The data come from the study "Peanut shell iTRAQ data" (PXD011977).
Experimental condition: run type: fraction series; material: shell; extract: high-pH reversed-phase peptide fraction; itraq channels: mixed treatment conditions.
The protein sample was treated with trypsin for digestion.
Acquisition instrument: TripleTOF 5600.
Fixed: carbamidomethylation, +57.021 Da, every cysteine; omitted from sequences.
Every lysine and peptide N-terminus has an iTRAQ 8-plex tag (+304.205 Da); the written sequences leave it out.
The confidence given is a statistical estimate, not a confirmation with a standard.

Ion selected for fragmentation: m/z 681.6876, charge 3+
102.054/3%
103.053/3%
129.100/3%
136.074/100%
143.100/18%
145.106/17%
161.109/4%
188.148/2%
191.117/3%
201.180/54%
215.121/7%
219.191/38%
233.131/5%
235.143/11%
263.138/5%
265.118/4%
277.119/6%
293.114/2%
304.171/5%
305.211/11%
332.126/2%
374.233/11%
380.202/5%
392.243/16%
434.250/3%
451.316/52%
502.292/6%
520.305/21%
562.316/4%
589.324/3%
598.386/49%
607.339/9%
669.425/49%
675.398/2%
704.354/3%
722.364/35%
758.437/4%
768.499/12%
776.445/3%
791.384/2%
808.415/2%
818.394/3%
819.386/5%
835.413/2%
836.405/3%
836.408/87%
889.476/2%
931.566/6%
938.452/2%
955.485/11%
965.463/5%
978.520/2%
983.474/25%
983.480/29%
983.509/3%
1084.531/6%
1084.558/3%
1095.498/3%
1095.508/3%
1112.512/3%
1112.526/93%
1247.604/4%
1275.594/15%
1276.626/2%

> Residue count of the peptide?
Peptide length = 12 residues.

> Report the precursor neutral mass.
From (m/z − 1.00728) × 3 we get 2042.041 Da.

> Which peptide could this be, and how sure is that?
1) SQSDNFEYVAFK (0.99)

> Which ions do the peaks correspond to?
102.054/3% immonium E
103.053/3% ?
129.100/3% ?
136.074/100% immonium Y
143.100/18% ?
145.106/17% ?
161.109/4% ?
188.148/2% ?
191.117/3% ?
201.180/54% ?
215.121/7% ?
219.191/38% ?
233.131/5% ?
235.143/11% internal YV-CO
263.138/5% internal YV
265.118/4% internal EY-CO
277.119/6% internal FE
293.114/2% internal EY
304.171/5% ?
305.211/11% tag ion
332.126/2% ?
374.233/11% ?
380.202/5% ?
392.243/16% b1
434.250/3% ?
451.316/52% y1
502.292/6% b2-H2O
520.305/21% b2
562.316/4% ?
589.324/3% b3-H2O
598.386/49% y2
607.339/9% b3
669.425/49% y3
675.398/2% ?
704.354/3% b4-H2O
722.364/35% b4
758.437/4% ?
768.499/12% y4
776.445/3% ?
791.384/2% ?
808.415/2% a5
818.394/3% b5-H2O
819.386/5% b5-NH3
835.413/2% ?
836.405/3% b5
836.408/87% ?
889.476/2% ?
931.566/6% y5
938.452/2% ?
955.485/11% a6
965.463/5% b6-H2O
978.520/2% ?
983.474/25% b6
983.480/29% ?
983.509/3% ?
1084.531/6% ?
1084.558/3% ?
1095.498/3% b7-NH3
1095.508/3% ?
1112.512/3% b7
1112.526/93% ?
1247.604/4% ?
1275.594/15% b8
1276.626/2% ?
Looks chimeric with: EAGITMAVVADQTK, 3+, precursor 681.38. Ions: b3 at 562.32; b4 at 675.40; b5 at 776.45; b7 at 978.52